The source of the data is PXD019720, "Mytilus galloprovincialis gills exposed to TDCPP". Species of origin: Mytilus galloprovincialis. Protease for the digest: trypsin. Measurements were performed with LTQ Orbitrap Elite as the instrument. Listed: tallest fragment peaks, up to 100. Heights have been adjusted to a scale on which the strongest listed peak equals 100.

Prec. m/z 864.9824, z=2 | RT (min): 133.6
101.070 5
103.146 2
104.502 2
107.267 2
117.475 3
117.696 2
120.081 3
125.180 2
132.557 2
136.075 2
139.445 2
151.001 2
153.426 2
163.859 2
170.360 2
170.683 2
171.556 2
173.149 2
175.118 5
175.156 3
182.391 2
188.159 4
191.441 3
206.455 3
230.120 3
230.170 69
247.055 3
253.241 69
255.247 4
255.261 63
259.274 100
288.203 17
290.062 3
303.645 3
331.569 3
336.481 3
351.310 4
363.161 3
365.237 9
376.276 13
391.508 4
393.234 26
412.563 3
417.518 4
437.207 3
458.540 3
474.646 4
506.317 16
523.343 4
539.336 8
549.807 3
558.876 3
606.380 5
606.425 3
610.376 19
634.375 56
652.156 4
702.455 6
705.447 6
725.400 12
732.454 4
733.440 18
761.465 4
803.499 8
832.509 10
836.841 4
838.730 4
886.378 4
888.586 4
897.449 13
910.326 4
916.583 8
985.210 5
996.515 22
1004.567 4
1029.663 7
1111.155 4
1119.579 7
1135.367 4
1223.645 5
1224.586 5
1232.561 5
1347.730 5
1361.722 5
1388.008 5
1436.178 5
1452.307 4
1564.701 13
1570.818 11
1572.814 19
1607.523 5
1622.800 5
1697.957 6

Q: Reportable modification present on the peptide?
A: Yes, the peptide has a TMT 6/10/11-plex tag on the N-terminus and a TMT 6/10/11-plex tag on K11.

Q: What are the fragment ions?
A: 101.070 [Q immonium] | 136.075 [Y immonium] | 230.170 [whole tag] | 365.237 [a1] | 376.276 [y1] | 393.234 [b1] | 506.317 [b2] | 539.336 [y2] | 606.380 [a3] | 610.376 [y3] | 634.375 [b3] | 705.447 [a4] | 725.400 [y4] | 733.440 [b4] | 832.509 [b5] | 897.449 [y6] | 996.515 [y7] | 1004.567 [b7] | 1119.579 [b8] | 1223.645 [y9]

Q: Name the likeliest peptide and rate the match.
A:
#1 [+229.1629]-YLQVVGDDAYK[+229.1629] - 0.99